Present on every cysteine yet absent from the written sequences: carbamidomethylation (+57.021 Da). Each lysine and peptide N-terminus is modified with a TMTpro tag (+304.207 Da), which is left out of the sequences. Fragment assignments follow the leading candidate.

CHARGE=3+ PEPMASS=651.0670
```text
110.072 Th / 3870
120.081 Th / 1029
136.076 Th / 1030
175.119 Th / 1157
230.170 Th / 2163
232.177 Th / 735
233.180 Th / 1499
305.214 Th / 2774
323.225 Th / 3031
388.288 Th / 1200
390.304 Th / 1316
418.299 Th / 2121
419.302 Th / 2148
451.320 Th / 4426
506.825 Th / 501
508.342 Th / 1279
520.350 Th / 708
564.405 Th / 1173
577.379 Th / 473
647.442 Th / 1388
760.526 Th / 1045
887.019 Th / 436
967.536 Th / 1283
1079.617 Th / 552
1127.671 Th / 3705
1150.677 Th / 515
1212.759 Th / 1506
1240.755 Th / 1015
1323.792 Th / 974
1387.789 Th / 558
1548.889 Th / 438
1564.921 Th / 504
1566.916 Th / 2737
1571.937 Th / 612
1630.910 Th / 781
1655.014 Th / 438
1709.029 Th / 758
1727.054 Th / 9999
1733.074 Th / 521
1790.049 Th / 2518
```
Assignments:
- Imm-F, 120.08
- cleaved tag, 305.21
- y1, 451.32
- b3(2+), 506.83
- y2, 564.41
- y3-CH4SO, 647.44
- y4-CH4SO, 760.53
- b4, 1127.67
- y7-CH4SO, 1150.68
- a5, 1212.76
- b5, 1240.76
- b6-CH4SO, 1323.79
- b6, 1387.79
Proposed peptide: KFQDIM(+15.99)LK
Confidence in the match: near certain, 99%
Calculated monoisotopic mass: 1950.1794 Da; Error: -0.1 ppm; Intensity explained: 32%; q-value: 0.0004; Protein: 5-aminolevulinate synthase (ALAS1, A0A9F5ILI2); Precursor neutral mass: 1950.179 Da; Order taken from the database: K1-Q3

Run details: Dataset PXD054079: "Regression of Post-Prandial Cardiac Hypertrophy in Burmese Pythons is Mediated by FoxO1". The sample analysed here came from Python bivittatus. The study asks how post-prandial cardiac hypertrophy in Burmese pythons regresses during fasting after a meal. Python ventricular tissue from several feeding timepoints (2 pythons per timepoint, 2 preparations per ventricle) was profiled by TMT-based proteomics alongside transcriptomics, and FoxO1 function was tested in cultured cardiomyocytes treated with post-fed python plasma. The sample: material: heart ventricle tissue; mixed: pooled feeding timepoints (TMT multiplex). Proteolysis: trypsin. These spectra were measured on Q Exactive HF-X. Multiply charged fragments may be listed at their singly charged m/z, since the data were charge-deconvoluted.